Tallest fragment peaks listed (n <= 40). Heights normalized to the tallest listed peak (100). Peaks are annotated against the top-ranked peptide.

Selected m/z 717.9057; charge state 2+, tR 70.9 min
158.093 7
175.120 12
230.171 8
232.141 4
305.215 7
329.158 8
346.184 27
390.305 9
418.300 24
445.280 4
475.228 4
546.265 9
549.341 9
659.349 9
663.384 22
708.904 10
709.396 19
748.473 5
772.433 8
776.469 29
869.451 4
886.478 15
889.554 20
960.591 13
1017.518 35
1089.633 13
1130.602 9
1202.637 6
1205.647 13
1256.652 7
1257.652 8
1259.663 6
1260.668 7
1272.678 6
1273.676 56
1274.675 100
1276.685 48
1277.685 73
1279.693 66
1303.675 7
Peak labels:
| m/z | ion |
|---|---|
| 1017.518 | y9 |
| 776.469 | b4 |
| 346.184 | y3 |
| 418.300 | b1 |
| 663.384 | b3 |
| 889.554 | b5 |
| 709.396 | p-NH3^2 |
| 886.478 | y8 |
| 960.591 | b6 |
| 1089.633 | b7 |
| 175.120 | y1 |
| 708.904 | p-H2O^2 |
| 659.349 | y6 |
| 546.265 | y5 |
| 549.341 | b2 |
| 390.305 | a1 |
| 329.158 | y3-NH3 |
| 772.433 | y7 |
| 158.093 | y1-NH3 |
| 305.215 | whole tag |
| 748.473 | a4 |
| 869.451 | y8-NH3 |
| 232.141 | y2 |
| 475.228 | y4 |
Matches:
1) (+304.21)-LMNLLAENGR (secure)
Measured neutral mass: 1433.797 Da | Order not fixed by the main ion series: none

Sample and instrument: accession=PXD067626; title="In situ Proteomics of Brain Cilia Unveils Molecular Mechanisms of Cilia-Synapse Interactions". Organism: Mus musculus. The digesting enzyme was trypsin. The method of fragmentation was HCD.